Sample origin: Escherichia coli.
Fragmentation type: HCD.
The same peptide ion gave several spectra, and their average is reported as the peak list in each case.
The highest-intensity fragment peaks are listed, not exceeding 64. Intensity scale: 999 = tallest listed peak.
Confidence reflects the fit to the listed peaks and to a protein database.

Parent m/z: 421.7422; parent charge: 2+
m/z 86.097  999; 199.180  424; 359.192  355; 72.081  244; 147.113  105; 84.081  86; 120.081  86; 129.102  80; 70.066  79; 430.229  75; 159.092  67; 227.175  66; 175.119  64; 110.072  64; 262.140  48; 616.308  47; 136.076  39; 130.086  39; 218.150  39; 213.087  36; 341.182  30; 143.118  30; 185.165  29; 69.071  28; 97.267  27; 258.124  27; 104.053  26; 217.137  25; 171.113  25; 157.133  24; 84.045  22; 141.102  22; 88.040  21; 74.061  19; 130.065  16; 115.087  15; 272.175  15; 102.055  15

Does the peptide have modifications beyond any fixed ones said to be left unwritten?
No modification to report.

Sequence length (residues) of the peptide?
Length: 7 residues.

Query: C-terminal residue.
Residue: lysine (K).

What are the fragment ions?
70.07 = immonium P; 84.08 = immonium K-NH3; 86.10 = immonium L/I; 88.04 = immonium D; 129.10 = y(1)-H2O+; 130.09 = y(1)-NH3+; 147.11 = y(1)+; 159.09 = immonium W; 199.18 = a(2)+; 213.09 = int. PD; 227.18 = b(2)+; 258.12 = int. WA; 262.14 = y(2)+; 341.18 = y(3)-H2O+; 359.19 = y(3)+; 430.23 = y(4)+; 616.31 = y(5)+

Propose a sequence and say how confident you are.
IIWAPDK
Confidence in the match: 99%